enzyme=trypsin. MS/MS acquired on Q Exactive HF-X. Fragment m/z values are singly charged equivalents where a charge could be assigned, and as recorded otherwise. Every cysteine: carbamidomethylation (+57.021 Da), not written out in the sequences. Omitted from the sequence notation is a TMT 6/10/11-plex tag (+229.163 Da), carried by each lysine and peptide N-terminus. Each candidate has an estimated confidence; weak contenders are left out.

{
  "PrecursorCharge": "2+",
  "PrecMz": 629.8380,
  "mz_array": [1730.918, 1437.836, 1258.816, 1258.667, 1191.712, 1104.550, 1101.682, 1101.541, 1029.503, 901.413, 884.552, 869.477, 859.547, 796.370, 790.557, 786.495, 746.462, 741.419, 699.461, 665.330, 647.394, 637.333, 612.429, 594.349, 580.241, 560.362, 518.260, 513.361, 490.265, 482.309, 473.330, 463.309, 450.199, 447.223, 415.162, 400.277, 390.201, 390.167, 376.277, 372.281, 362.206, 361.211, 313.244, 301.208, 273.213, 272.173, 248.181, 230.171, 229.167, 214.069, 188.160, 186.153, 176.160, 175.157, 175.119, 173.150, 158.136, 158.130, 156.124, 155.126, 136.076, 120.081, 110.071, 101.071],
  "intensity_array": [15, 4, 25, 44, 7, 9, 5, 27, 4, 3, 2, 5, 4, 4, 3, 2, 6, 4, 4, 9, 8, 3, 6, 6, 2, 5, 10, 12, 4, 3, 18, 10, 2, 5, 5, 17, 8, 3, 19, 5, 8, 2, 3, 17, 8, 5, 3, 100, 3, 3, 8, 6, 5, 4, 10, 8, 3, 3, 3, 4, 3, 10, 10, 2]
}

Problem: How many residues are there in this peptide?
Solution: 7 residues.

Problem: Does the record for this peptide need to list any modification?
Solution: No, none.

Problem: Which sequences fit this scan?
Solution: CGAFMSK, 99%

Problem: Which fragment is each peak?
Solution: 230.171 cleaved tag | 1258.667 p | 376.277 y1 | 463.309 y2 | 518.260 b3 | 120.081 Imm-F | 665.330 b4 | 362.206 a1 | 390.201 b1 | 594.349 y3 | 869.477 y6 | 447.223 b2 | 796.370 b5 | 741.419 y4 | 490.265 a3 | 637.333 a4

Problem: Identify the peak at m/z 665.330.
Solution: The signal at m/z 665.330 corresponds to b4, namely the first 4 residues (CGAF), charge 1+.

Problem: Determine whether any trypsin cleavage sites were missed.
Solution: No missed cleavages.

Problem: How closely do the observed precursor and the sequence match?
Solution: Taking 629.8380 as the calculated m/z, the error equals -0.1 ppm.

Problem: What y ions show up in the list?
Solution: y1, y2, y3, y4 and y6.